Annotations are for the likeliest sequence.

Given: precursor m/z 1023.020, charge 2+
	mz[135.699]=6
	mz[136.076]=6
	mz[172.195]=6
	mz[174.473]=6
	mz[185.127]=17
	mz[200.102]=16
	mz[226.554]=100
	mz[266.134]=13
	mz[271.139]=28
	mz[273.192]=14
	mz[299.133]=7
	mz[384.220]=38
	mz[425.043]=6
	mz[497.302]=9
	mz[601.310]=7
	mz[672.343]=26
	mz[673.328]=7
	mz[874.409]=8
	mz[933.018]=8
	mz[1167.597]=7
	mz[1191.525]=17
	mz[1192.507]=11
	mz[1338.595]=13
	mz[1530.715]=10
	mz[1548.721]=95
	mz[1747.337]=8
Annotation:
1548.72: y14
271.14: b4
384.22: b5 +I
497.30: b6 +I
1167.60: b13
1530.72: y14-H2O
200.10: AAG internal
Possible peptides:
1. AAAGIIAQEVAGDVRMTDTR (tentative)

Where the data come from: Recorded for this sample: material: tomb wall material. For digestion, trypsin was used. The peptide ions were fragmented by HCD; the mass spectrometer was Orbitrap Exploris 480.